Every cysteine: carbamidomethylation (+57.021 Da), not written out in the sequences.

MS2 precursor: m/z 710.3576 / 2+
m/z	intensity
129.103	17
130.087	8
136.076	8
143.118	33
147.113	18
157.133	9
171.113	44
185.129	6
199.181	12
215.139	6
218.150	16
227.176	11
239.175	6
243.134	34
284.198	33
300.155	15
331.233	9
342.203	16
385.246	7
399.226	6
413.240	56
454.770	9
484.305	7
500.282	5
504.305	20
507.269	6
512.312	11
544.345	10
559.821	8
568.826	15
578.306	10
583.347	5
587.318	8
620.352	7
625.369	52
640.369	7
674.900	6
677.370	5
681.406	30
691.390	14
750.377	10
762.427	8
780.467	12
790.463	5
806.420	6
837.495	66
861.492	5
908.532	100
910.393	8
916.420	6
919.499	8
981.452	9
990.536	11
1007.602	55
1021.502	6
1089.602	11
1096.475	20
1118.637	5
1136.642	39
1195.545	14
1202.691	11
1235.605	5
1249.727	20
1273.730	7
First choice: AIDVNDGQLEFAK
Estimated probability: 0.70
Other candidates: none
What each peak is: y1-H2O = 129.103 | y1-NH3 = 130.087 | y1 = 147.113 | a2 = 157.133 | b2 = 185.129 | y2 = 218.150 | b3 = 300.155 | b4 = 399.226 | y9 = 1021.502 | y11 = 1235.605

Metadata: Digestion of the proteins employed trypsin. Setup: LTQ Orbitrap Elite, HCD.